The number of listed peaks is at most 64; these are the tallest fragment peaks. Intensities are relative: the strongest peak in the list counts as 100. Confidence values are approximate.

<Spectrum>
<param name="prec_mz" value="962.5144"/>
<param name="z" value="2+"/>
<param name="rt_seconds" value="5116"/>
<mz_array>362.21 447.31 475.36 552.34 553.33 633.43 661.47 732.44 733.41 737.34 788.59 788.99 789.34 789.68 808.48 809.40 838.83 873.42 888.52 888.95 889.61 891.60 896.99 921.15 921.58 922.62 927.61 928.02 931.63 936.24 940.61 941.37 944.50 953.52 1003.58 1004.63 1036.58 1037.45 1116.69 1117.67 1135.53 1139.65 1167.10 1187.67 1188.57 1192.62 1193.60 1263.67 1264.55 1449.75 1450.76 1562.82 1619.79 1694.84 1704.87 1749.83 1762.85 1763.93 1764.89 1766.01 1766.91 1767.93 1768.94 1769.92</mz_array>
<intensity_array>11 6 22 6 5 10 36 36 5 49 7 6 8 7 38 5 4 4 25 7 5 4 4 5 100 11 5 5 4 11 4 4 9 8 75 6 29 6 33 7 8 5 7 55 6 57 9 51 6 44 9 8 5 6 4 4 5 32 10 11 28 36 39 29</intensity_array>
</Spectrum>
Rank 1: (+304.21)-GLWAGVDIAPSYGTGR (0.99)
Modifications: a TMTpro tag on the N-terminus | Formula: C81[13C]7H135N21[15N]2O25 | Mass error: -1.7 ppm | Bonds covered: 11 of 15 | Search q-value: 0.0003 | Source protein: ornithine aminotransferase (KY5_4935c, A0A291QES3) | Organism: Streptomyces formicae | Observed mass: 1923.014 Da | Stretches of unproven order: P10-S11, Y12-G15
Annotation: y9 921.58, b7 1003.58, y12 1192.62, b9 1187.67, y13 1263.67, y7 737.34, y14 1449.75, y8 808.48, b4 732.44, b3 661.47, b8 1116.69, y10 1036.58, b6 888.52, b2 475.36, b1 362.21, y9 isotope 922.62, a3 633.43, y14 isotope 1450.76, y12 isotope 1193.60, b5 789.34, prec-H2O++ 953.52, y15 1562.82, y11 1135.53, b7 isotope 1004.63, y13 isotope 1264.55, a2 447.31, b9 isotope 1188.57, y10 isotope 1037.45, y5 553.33, b4 isotope 733.41, y8 isotope 809.40, b15 1749.83

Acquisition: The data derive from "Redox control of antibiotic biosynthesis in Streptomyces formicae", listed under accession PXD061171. Sampled organism(s): Streptomyces formicae. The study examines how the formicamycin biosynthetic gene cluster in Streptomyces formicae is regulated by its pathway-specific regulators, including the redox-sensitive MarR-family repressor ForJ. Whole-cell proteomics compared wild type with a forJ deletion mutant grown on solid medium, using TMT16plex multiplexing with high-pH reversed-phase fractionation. The sample was digested using trypsin. Instrument and fragmentation method: Orbitrap Eclipse, CID. Low-resolution MS/MS; allow 0.5 m/z on fragment masses.